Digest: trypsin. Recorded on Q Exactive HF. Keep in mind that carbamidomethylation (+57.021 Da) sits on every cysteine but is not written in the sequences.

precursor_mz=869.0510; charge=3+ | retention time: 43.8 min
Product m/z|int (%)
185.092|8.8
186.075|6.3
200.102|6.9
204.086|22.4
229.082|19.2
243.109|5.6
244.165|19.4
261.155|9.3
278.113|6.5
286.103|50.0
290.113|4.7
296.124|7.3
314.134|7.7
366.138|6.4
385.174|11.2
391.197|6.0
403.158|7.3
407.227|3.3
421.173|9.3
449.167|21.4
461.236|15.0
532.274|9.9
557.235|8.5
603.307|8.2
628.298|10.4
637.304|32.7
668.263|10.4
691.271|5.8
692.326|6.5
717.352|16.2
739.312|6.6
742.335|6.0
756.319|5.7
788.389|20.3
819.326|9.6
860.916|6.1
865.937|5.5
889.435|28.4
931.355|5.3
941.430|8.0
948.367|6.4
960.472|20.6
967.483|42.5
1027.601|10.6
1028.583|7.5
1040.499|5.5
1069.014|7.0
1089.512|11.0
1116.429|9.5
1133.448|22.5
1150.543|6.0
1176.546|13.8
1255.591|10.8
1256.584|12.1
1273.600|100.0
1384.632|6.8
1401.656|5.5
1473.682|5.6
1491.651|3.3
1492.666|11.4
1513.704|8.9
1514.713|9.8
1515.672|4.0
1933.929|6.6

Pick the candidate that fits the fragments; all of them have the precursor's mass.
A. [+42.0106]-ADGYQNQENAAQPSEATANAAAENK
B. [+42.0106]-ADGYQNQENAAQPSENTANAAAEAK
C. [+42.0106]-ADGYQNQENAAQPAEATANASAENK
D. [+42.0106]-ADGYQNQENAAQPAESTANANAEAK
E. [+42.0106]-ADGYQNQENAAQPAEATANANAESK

[+42.0106]-ADGYQNQENAAQPSEATANAAAENK, listed as A.

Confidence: 0.99
Peak annotations: 185.092 [PS internal], 200.102 [AQ internal], 229.082 [b2], 243.109 [QN internal], 261.155 [y2], 286.103 [b3], 296.124 [PSE-H2O internal], 314.134 [PSE internal], 385.174 [PSEA internal], 421.173 [a4], 449.167 [b4], 461.236 [y4], 532.274 [y5], 603.307 [y6], 628.298 [y13-H2O 2+], 637.304 [y13 2+], 691.271 [b6], 692.326 [y14-H2O 2+], 717.352 [y7], 788.389 [y8], 819.326 [b7], 889.435 [y9], 948.367 [b8], 960.472 [y10], 1089.512 [y11], 1116.429 [b10-NH3], 1133.448 [b10], 1176.546 [y12], 1255.591 [y13-H2O], 1256.584 [y13-NH3], 1273.600 [y13], 1384.632 [y14-NH3], 1401.656 [y14]